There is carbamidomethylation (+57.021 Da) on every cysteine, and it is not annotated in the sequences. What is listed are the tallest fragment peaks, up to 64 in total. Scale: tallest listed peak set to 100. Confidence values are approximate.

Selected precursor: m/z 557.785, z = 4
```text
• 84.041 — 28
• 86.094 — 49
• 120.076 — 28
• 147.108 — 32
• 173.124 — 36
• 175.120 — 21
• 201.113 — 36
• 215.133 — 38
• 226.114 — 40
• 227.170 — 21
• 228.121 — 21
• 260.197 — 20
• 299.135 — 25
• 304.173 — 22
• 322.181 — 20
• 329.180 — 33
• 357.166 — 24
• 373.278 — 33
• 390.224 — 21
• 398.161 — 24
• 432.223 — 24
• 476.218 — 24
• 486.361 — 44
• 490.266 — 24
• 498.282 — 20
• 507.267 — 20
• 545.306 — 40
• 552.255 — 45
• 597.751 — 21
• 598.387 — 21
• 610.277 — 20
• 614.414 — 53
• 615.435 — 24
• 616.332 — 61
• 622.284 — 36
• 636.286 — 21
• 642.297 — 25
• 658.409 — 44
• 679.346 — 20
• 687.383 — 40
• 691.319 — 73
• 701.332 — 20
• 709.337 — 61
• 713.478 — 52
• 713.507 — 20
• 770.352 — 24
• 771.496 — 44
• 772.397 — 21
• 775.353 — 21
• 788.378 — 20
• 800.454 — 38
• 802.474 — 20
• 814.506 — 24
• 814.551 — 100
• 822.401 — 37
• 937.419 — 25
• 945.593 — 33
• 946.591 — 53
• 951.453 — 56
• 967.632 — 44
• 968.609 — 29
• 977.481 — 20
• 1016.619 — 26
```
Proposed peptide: ALHQGDSLECTAMTVQILLK, probability 0.99
Theoretical neutral mass: 2227.1341 Da
Matched intensity: 38%
Bond coverage: 13 of 19
Source protein: Coatomer subunit epsilon (COPE, O14579)
Position in protein: 139-158
Neutral mass: 2227.111 Da
Explained peaks: 814.551: y_7 | 691.319: b_7-H2O | 709.337: b_7 | 951.453: b_9 | 614.414: y_5 | 713.478: y_6 | 86.094: imm(L/I) | 486.361: y_4 | 822.401: b_8 | 622.284: b_6 | 373.278: y_3 | 329.180: int TVQ | 945.593: y_8 | 1016.619: y_9 | 642.297: b_12^2+ | 304.173: b_3-H2O | 507.267: b_5 | 260.197: y_2

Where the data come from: Sample from Homo sapiens. Digestion protease: trypsin. MS/MS acquired on TripleTOF 5600.